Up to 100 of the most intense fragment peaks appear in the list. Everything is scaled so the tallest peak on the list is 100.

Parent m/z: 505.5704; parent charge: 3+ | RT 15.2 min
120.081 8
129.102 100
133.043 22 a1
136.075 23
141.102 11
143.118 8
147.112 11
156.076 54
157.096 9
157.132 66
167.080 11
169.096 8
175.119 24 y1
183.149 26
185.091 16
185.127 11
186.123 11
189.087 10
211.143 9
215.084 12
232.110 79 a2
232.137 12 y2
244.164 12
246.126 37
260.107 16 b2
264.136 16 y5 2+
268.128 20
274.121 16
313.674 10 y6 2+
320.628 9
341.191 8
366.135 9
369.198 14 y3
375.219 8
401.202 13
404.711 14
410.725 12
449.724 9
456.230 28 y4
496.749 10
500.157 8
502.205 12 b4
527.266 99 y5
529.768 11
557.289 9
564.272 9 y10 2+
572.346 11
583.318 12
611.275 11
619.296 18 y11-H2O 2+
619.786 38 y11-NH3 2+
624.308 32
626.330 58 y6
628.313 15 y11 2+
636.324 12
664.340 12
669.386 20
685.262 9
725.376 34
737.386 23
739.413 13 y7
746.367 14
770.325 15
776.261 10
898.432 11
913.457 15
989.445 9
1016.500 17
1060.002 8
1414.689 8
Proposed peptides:
#1 C(cam)VQNC(cam)NLVASHGR (near certain)
Modified residues: carbamidomethylation on C1 and carbamidomethylation on C5
Calculated monoisotopic mass: 1513.6878 Da
Explained intensity: 35%
Bond coverage: 10 of 12
Order not fixed by the main ion series: C1-V2, C5-N6

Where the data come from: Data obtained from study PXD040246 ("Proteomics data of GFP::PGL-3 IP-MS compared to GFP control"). Origin (species): Caenorhabditis elegans. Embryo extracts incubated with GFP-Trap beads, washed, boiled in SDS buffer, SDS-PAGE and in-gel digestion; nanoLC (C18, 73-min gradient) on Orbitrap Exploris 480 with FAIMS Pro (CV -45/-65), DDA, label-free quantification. Conditions of this sample: material: embryos; treatment: heat stress (26 °C); extract: GFP-Trap immunoprecipitation. For digestion, trypsin was used. Instrument: Orbitrap Exploris 480, HCD.